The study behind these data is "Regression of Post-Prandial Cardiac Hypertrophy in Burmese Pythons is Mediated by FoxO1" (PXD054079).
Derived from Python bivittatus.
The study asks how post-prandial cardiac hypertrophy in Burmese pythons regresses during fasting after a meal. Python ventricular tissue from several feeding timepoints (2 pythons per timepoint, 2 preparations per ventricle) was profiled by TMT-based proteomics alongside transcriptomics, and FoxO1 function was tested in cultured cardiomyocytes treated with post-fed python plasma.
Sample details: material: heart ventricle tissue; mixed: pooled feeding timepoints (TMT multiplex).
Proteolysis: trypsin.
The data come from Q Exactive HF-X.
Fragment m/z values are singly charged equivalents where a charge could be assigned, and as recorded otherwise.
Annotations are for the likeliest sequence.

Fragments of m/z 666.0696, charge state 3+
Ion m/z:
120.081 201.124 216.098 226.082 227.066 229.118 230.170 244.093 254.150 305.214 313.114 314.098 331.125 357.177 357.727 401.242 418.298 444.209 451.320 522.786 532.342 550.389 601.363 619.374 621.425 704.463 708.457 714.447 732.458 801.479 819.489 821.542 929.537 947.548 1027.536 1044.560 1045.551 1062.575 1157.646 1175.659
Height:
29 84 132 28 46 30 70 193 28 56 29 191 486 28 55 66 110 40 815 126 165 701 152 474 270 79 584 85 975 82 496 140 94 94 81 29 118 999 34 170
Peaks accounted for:
  451.32 y1
  550.39 y2
  621.43 y3
  708.46 y4
  821.54 y5
  418.30 b1
  532.34 b2
  619.37 b3
  732.46 b4
  819.49 b5
  947.55 b6
  1062.58 b7
  1175.66 b8
  601.36 b3-H2O
  714.45 b4-H2O
  801.48 b5-H2O
  929.54 b6-H2O
  1044.56 b7-H2O
  1045.55 b7-NH3
  1157.65 b8-H2O
  704.46 a4
  201.12 internal-SL
  216.10 internal-SQ
  229.12 internal-DL
  244.09 internal-QD
  313.11 internal-SQD-H2O
  331.13 internal-SQD
  357.18 internal-QDL
  444.21 internal-LSQD
  305.21 whole tag
Leading candidate: (tmtpro)-LNSLSQDLLSAVK(tmtpro)
P(correct): 99%
Modifications: a TMTpro tag on the N-terminus and a TMTpro tag on K13; Formula: C76[13C]14H156N18[15N]4O27; Monoisotopic mass: 1995.1861 Da; Error: +0.4 ppm; Bonds covered: 12 of 12; Protein: Dystrophin-like (LOC103062955, A0A9F5MVI1); Position in protein: 498-510; Order not shown by the fragments: none